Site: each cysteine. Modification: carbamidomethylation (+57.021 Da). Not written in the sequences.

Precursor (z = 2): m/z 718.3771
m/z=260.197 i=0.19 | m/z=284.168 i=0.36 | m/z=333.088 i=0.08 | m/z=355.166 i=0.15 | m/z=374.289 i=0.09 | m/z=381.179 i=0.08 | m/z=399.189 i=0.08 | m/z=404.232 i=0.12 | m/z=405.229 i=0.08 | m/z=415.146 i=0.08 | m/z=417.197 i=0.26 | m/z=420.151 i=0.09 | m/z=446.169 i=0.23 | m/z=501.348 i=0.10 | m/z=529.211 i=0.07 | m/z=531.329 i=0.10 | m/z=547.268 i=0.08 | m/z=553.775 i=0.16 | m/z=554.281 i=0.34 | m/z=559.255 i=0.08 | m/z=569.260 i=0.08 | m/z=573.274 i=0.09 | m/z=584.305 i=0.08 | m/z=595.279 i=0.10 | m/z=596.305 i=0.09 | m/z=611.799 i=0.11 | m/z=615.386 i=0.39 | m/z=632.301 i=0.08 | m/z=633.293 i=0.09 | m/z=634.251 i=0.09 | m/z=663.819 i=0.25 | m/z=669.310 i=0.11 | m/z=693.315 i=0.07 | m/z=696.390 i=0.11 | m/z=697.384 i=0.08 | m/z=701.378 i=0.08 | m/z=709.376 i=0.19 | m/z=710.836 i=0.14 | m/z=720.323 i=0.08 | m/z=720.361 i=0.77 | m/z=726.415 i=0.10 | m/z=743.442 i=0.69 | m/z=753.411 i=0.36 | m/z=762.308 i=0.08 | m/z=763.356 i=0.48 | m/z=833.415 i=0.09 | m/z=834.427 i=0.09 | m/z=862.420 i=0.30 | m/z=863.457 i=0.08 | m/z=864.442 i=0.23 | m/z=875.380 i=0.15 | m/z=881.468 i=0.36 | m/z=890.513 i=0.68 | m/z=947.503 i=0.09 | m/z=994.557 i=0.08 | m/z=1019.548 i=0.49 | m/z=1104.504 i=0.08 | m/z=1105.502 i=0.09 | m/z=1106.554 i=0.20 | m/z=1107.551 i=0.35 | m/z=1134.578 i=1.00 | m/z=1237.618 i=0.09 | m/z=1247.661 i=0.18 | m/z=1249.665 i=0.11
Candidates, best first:
#1 TSIDEFQNQIIK (99%)
Monoisotopic mass: 1434.7355 Da; Error: +2.9 ppm; Explained intensity: 36%; Bonds covered: 8 of 11; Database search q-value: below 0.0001; Neutral mass: 1434.740 Da; Stretches of unproven order: T1-S2, Q9-I10, I11-K12
Peak assignments: y2 260.197 | y4 501.348 | y5 615.386 | y6 743.442 | y7 890.513 | y8 1019.548 | y9 1134.578 | y10 1247.661 | b4 417.197 | b6 693.315 | y6-NH3 726.415 | b4-H2O 399.189 | precursor-H2O++ 709.376

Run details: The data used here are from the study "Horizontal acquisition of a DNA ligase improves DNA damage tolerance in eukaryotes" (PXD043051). The biological material was derived from Adineta vaga. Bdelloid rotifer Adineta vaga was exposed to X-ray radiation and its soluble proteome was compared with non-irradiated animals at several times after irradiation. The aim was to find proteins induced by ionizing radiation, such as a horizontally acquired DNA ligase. The sample: material: whole animal soluble protein extract. Protein digestion was performed with trypsin. Instrument for these spectra: timsTOF Pro.